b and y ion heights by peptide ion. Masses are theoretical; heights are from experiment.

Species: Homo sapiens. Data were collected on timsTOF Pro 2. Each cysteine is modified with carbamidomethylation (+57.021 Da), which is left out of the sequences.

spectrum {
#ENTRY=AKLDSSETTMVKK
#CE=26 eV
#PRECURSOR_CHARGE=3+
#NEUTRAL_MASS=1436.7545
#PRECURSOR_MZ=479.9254
#m/z, norm. int., ion
253.162, 689, y4++
258.145, 542, b5++
275.208, 577, y2
313.223, 551, b3
354.210, 413, y6++
374.276, 207, y3
428.250, 448, b4
505.317, 921, y4
505.763, 319, y9++
515.282, 250, b5
563.276, 999, y10++
602.314, 456, b6
606.364, 853, y5
619.818, 973, y11++
683.866, 577, y12++
707.412, 646, y6
731.357, 560, b7
832.405, 301, b8
836.455, 706, y7
923.487, 207, y8
933.452, 233, b9
1010.519, 276, y9
1064.493, 215, b10
1125.546, 525, y10
}

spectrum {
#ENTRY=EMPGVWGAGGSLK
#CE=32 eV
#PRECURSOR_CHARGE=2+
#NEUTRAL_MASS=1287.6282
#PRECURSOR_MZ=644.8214
#m/z, norm. int., ion
404.250, 670, y4
461.272, 601, y5
514.233, 363, b5
532.309, 545, y6
589.330, 579, y7
700.312, 670, b6
775.410, 488, y8
874.478, 738, y9
931.500, 261, y10
1028.552, 704, y11
1142.530, 999, b12
}

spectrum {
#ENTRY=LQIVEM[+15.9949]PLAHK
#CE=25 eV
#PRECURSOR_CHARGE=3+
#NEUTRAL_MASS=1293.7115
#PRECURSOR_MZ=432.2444
#m/z, norm. int., ion
242.150, 212, b2
283.176, 460, y5++
284.172, 181, y2
355.209, 314, y3
355.234, 331, b3
421.215, 893, y7++
468.293, 93, y4
470.750, 331, y8++
527.292, 491, y9++
565.346, 999, y5
583.345, 358, b5
591.321, 349, y10++
712.381, 230, y6
730.380, 168, b6
841.424, 376, y7
940.492, 186, y8
940.517, 265, b8
}

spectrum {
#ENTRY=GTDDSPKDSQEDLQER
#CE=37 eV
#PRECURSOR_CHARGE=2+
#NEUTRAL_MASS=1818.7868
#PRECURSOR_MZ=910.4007
#m/z, norm. int., ion
304.162, 873, y2
432.220, 480, y3
476.162, 645, b5
545.304, 974, y4
660.331, 999, y5
701.310, 582, b7
789.374, 632, y6
816.337, 519, b8
903.369, 809, b9
917.432, 405, y7
1004.464, 303, y8
1031.428, 443, b10
1119.491, 480, y9
1275.497, 291, b12
1344.639, 126, y11
1516.640, 126, b14
}

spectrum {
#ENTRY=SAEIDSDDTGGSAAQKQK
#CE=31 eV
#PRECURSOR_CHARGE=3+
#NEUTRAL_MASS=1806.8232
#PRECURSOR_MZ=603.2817
#m/z, norm. int., ion
159.076, 317, b2
275.171, 183, y2
288.119, 183, b3
401.203, 210, b4
403.266, 150, y3
409.230, 227, y8++
437.741, 216, y9++
488.265, 106, y10++
516.230, 188, b5
531.325, 96, y4
545.778, 134, y11++
602.362, 197, y5
603.262, 120, b6
603.292, 303, y12++
646.807, 300, y13++
673.399, 139, y6
704.321, 999, y14++
718.289, 164, b7
760.431, 175, y7
760.863, 385, y15++
817.453, 85, y8
825.384, 254, y16++
860.903, 158, y17++
874.474, 355, y9
975.522, 136, y10
1090.549, 175, y11
1292.608, 240, y13
}

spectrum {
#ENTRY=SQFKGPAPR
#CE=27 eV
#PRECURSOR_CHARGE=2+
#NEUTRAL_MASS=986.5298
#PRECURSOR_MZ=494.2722
#m/z, norm. int., ion
216.098, 203, b2
272.172, 70, y2
343.209, 163, y3
363.166, 135, b3
440.262, 336, y4
491.261, 128, b4
497.283, 753, y5
548.283, 158, b5
625.378, 999, y6
716.373, 130, b7
772.446, 919, y7
813.425, 138, b8
900.505, 123, y8
}

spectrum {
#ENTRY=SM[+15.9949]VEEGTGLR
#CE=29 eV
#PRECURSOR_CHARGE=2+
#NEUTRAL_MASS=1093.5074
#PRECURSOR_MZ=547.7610
#m/z, norm. int., ion
235.075, 263, b2
334.143, 83, b3
345.224, 113, y3
446.272, 99, y4
463.186, 182, b4
503.294, 423, y5
592.228, 89, b5
632.336, 241, y6
649.250, 88, b6
750.297, 74, b7
761.379, 756, y7
860.447, 999, y8
920.403, 16, b9
1007.483, 78, y9
}

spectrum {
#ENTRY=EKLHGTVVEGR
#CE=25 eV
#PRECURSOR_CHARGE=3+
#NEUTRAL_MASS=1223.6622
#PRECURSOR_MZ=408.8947
#m/z, norm. int., ion
232.140, 233, y2
333.682, 328, b6++
359.198, 178, y7++
361.183, 932, y3
427.728, 304, y8++
460.251, 991, y4
484.270, 505, y9++
508.288, 166, b4
548.317, 261, y10++
559.320, 999, y5
565.309, 261, b5
660.367, 348, y6
666.357, 272, b6
717.389, 348, y7
765.425, 205, b7
854.448, 158, y8
864.494, 95, b8
}

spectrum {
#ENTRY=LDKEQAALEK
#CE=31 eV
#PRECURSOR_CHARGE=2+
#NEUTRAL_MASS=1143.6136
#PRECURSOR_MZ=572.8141
#m/z, norm. int., ion
229.118, 420, b2
357.213, 128, b3
389.239, 402, y3
460.277, 230, y4
486.256, 102, b4
531.314, 566, y5
614.314, 248, b5
659.372, 999, y6
685.352, 119, b6
756.389, 248, b7
788.415, 221, y7
869.473, 146, b8
916.510, 504, y8
998.515, 71, b9
1031.537, 93, y9
}

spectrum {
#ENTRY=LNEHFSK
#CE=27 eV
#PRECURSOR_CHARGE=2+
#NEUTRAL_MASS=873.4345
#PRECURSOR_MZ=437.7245
#m/z, norm. int., ion
381.213, 423, y3
494.236, 476, b4
518.272, 777, y4
641.304, 53, b5
647.315, 666, y5
728.336, 296, b6
761.358, 999, y6
}